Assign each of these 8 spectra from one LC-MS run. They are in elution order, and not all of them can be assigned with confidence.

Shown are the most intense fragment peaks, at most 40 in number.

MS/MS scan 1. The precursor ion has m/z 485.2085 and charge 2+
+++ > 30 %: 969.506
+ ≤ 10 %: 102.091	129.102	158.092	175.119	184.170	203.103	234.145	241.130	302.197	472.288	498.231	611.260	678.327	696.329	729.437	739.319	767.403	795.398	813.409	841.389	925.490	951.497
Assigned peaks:
y1 +R: 175.119
y4 +EFC[Carbamidomethyl]: 611.260
y5 +Q: 739.319
y1-NH3: 158.092
a2: 203.103
Possible identities:
* TEQEFC[Carbamidomethyl]R (confidence 0.90)
Mods: carbamidomethylation on C6
Elemental formula: C39H60N12O15S

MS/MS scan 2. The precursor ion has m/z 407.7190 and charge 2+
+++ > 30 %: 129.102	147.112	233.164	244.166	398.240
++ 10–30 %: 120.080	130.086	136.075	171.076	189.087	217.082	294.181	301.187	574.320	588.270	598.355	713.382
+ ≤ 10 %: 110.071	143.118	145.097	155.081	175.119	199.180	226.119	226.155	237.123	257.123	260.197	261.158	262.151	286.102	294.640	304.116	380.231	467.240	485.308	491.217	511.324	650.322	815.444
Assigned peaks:
y1 +K: 147.112
y2 +P: 244.166
y3 +G: 301.187
y4 +P: 398.240
y5 +I: 511.324
y6 +S: 598.355
y7 +D: 713.382
b2 +TD: 217.082
b3 +S: 304.116
y1-H2O: 129.102
y1-NH3: 130.086
y2-H2O: 226.155
y4-H2O: 380.231
b3-H2O: 286.102
a2: 189.087
internal PG: 155.081
Possible identities:
* TDSIPGPK (confidence 0.99)
Mods: none
Elemental formula: C35H59N9O13

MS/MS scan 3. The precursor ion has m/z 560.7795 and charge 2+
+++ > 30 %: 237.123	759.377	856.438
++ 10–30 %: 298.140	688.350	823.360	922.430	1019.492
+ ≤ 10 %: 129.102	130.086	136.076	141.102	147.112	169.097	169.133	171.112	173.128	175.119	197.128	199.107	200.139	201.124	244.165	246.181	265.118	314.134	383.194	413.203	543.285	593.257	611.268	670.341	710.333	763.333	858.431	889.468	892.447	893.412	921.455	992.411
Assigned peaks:
y1 +K: 147.112
y2 +V: 246.181
y6: 688.350
y7 +A: 759.377
y8 +P: 856.438
y9 +Y: 1019.492
b2 +TY: 265.118
y1-H2O: 129.102
y1-NH3: 130.086
y6-H2O: 670.341
a2: 237.123
internal PA-CO: 141.102
internal PA: 169.097
internal PAE: 298.140
internal EPS: 314.134
internal PSEV: 413.203
internal PAEPSE: 611.268
Y immonium: 136.076
Possible identities:
* TYPAEPSEVK (confidence 0.99)
Mods: none
Elemental formula: C50H77N11O18

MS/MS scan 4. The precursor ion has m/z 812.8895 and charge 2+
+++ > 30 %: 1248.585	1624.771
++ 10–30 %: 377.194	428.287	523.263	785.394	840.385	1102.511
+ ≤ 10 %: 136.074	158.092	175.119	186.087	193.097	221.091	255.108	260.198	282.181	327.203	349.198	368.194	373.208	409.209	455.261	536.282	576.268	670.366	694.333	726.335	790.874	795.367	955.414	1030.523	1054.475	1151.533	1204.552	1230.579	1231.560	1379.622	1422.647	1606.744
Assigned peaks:
y1 +R: 175.119
y4 +YNA: 523.263
y7 +TTD: 840.385
y8 +D: 955.414
y9 +V: 1054.475
y10 +P: 1151.533
y10²⁺: 576.268
y11 +P: 1248.585
b2 +GY: 221.091
b3 +R: 377.194
b6 +PPV: 670.366
b7 +D: 785.394
b10 +TTD: 1102.511
b12 +YN: 1379.622
y1-NH3: 158.092
y11-H2O: 1230.579
y11-NH3: 1231.560
y12-NH3²⁺: 694.333
a2: 193.097
a3: 349.198
precursor: 1624.771
internal NA: 186.087
internal PPVD: 409.209
Y immonium: 136.074
Possible identities:
* GYRPPVDTTDYNAR (confidence 0.99)
Mods: none
Elemental formula: C70H105N21O24

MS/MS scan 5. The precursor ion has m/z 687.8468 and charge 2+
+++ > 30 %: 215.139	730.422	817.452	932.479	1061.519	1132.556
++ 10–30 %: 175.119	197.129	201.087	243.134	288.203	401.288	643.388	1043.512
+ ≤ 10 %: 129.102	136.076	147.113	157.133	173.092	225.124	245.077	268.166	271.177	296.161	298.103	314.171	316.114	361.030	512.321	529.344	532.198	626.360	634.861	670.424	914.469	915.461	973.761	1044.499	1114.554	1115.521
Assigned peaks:
y1 +R: 175.119
y2 +L: 288.203
y3 +I: 401.288
y4 +Q: 529.344
y5 +N: 643.388
y6 +S: 730.422
y7 +S: 817.452
y8 +D: 932.479
y9 +E: 1061.519
y10 +A: 1132.556
b2 +EL: 243.134
b3 +A: 314.171
y2-NH3: 271.177
y4-NH3: 512.321
y5-NH3: 626.360
y8-H2O: 914.469
y8-NH3: 915.461
y9-H2O: 1043.512
y9-NH3: 1044.499
y10-H2O: 1114.554
b2-H2O: 225.124
b3-H2O: 296.161
a2: 215.139
internal AE-CO: 173.092
internal AE: 201.087
internal ED: 245.077
internal AED-H2O: 298.103
internal AED: 316.114
Possible identities:
* ELAEDSSNQILR (confidence 0.99)
Mods: none
Elemental formula: C56H95N17O23

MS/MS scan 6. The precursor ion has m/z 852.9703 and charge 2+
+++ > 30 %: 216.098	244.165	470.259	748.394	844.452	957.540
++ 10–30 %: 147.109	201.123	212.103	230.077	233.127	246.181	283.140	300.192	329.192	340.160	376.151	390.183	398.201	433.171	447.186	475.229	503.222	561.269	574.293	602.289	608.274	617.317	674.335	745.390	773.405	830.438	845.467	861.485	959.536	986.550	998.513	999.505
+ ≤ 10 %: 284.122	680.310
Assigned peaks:
y2 +VK: 246.181
y8: 748.394
y9 +L: 861.485
b5: 561.269
b7 +AL: 745.390
b8 +V: 844.452
b9 +L: 957.540
b9-H2O²⁺: 470.259
internal PGG: 212.103
internal PGGA: 283.140
internal PGGAG: 340.160
internal PYD: 376.151
internal GPYD: 433.171
internal PYDA: 447.186
internal PGGAGY: 503.222
Possible identities:
* KGPYDALVLPGGAGYVK (confidence 0.90)
Mods: none
Elemental formula: C80H125N19O22

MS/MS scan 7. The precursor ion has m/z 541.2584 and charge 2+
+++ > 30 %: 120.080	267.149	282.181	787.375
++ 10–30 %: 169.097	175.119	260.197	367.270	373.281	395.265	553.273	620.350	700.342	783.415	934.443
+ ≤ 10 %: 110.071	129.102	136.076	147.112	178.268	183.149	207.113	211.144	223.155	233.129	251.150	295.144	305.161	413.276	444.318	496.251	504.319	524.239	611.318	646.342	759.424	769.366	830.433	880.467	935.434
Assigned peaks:
y1 +R: 175.119
y4 +YAS: 496.251
y5 +G: 553.273
y6 +F: 700.342
y7 +S: 787.375
y8 +F: 934.443
b2 +FF: 295.144
y7-H2O: 769.366
a2: 267.149
F immonium: 120.080
Y immonium: 136.076
Possible identities:
* FFSFGYASR (confidence 0.99)
Mods: none
Elemental formula: C53H68N12O13

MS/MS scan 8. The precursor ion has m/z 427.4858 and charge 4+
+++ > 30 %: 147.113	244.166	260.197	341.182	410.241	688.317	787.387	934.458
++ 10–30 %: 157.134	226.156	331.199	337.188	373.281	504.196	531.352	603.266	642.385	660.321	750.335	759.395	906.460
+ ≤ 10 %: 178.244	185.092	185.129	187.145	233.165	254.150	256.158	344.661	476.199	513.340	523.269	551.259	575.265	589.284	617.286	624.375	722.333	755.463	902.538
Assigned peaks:
y1 +K: 147.113
y2 +L: 260.197
y3 +I: 373.281
y3²⁺: 187.145
y5 +GT: 531.352
b2 +AL: 185.129
b5 +NDH: 551.259
b6 +H: 688.317
b6²⁺: 344.661
b7 +V: 787.387
b8 +F: 934.458
y5-H2O: 513.340
y6-H2O: 642.385
y7-H2O: 755.463
y8-H2O: 902.538
a2: 157.134
a6: 660.321
a7: 759.395
a8: 906.460
internal NDHH: 504.196
Possible identities:
* ALNDHHVFLEGTILK (confidence 0.50)
* ALNDHHVFLEGTLLK (confidence 0.50)
I/L variants: identical fragment masses.

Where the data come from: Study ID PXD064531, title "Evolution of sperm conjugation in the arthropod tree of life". Conditions of this sample: organism: Cuerna striata; material: spermatostyles (pooled from several males); extract: SDS-PAGE gel slice, in-gel tryptic digest; fraction: gel slice 3. The proteins had been digested by trypsin. Mass spectrometer used: Orbitrap Fusion Lumos.